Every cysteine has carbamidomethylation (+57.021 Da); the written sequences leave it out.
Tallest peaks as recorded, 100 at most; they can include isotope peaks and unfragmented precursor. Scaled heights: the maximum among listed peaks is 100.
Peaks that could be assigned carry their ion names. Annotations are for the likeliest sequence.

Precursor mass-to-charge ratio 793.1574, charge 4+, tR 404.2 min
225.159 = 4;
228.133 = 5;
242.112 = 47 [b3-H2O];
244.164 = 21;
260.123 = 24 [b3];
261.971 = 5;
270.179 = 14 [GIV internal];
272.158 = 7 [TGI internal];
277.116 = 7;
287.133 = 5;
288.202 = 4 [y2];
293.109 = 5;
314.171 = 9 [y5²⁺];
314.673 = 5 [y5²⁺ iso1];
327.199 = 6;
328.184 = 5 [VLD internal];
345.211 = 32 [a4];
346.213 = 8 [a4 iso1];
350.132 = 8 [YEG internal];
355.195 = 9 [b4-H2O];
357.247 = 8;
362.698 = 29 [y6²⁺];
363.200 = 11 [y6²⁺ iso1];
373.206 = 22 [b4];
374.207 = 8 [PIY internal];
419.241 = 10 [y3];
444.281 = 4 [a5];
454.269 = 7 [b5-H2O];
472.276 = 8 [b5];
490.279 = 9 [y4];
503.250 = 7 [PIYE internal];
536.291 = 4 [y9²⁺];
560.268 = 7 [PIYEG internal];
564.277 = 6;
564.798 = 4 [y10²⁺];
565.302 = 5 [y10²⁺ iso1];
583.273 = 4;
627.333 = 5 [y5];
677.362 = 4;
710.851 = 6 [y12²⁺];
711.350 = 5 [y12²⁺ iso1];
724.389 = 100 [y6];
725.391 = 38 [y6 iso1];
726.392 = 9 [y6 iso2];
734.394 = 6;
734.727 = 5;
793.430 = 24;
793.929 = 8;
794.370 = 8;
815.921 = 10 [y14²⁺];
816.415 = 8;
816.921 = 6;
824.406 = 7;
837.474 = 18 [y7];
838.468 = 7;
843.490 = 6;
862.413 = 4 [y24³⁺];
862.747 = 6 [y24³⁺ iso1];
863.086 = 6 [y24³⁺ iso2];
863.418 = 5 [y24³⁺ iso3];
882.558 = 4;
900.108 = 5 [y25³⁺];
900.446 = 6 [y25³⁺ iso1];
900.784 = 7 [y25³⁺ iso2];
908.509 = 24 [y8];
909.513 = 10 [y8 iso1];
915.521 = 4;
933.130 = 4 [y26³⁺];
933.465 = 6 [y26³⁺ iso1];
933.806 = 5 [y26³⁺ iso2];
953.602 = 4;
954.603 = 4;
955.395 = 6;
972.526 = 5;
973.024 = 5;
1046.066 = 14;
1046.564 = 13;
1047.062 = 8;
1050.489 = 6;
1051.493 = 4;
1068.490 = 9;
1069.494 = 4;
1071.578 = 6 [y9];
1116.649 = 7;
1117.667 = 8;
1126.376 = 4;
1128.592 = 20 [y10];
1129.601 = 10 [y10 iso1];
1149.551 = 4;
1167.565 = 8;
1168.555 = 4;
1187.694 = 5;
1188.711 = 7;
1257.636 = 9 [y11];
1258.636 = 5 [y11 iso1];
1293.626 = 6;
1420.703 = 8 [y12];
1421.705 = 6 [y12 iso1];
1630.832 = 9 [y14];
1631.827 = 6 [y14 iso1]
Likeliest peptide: TTGIVLDSGDGVSHTVPIYEGYALPHAMIR (99%)
Cleavages seen: 16 of 29
From protein: Non-muscle actin 6.2 (TRIADDRAFT_56111, B3RX77)
Residues: 149-178
Neutral mass: 3168.600 Da
Residues the ladder does not order: T1-G3, D7-V16, P17-I18, I29-R30

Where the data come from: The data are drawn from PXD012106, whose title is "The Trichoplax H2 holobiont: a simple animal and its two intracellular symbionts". Origin (species): Trichoplax sp. H2. Experimental condition: material: whole animals. Proteins were digested with trypsin. Spectra from Q Exactive, fragmentation method HCD.